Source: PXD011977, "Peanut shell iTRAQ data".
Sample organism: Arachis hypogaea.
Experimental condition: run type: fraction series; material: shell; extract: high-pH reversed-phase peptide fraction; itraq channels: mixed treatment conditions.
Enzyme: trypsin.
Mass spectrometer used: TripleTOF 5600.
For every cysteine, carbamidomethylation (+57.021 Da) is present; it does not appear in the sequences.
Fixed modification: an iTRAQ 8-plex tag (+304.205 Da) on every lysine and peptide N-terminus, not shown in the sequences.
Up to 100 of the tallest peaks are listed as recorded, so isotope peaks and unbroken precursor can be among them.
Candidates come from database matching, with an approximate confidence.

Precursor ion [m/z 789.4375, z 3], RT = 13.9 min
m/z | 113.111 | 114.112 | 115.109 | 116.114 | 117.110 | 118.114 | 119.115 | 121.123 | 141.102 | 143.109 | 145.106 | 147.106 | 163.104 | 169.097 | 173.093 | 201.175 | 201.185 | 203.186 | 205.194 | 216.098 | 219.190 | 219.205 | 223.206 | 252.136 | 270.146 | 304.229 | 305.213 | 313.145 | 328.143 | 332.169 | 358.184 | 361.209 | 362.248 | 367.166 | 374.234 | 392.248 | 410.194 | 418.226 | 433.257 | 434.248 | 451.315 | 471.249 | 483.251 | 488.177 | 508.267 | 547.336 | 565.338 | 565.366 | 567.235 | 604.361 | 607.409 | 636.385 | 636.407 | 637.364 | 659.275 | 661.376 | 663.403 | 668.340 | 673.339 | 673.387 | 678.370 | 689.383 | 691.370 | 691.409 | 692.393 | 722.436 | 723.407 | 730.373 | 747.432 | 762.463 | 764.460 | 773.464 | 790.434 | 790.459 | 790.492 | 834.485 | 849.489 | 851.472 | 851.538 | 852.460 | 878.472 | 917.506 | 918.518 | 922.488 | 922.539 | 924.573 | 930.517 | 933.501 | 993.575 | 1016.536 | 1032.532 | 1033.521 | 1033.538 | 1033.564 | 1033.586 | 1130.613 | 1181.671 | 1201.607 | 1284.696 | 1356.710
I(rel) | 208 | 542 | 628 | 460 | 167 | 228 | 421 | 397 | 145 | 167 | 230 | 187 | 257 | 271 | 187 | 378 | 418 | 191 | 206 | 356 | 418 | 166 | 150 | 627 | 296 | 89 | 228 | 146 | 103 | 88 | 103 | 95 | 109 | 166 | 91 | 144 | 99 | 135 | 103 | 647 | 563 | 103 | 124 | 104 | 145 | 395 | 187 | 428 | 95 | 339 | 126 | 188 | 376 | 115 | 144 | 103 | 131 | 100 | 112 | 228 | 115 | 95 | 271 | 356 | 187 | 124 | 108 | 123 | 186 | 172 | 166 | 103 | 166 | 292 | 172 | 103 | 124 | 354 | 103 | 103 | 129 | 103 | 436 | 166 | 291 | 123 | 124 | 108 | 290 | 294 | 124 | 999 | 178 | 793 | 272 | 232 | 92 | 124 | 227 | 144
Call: EIGSVQDPATAAASQANK, 99%
Mods: only the fixed ones; Calculated mass: 2365.2699 Da; Share of listed intensity explained: 44%; Bonds covered: 13 of 17; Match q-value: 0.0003; Neutral mass: 2365.291 Da
Fragment assignments: 451.315 -> y1, 565.366 -> y2, 636.407 -> y3, 764.460 -> y4, 851.472 -> y5, 922.539 -> y6, 993.575 -> y7, 434.248 -> b1, 547.336 -> b2, 604.361 -> b3, 918.518 -> b6, 1033.538 -> b7, 1130.613 -> b8, 747.432 -> y4-NH3, 673.387 -> b4-H2O, 1016.536 -> b7-NH3, 1284.696 -> b10-H2O, 1356.710 -> b11-NH3, 252.136 -> internal PAT-H2O, 270.146 -> internal PAT, 305.213 -> intact tag, 113.111 -> tag reporter, 114.112 -> tag reporter, 115.109 -> tag reporter, 116.114 -> tag reporter, 117.110 -> tag reporter, 118.114 -> tag reporter, 119.115 -> tag reporter, 121.123 -> tag reporter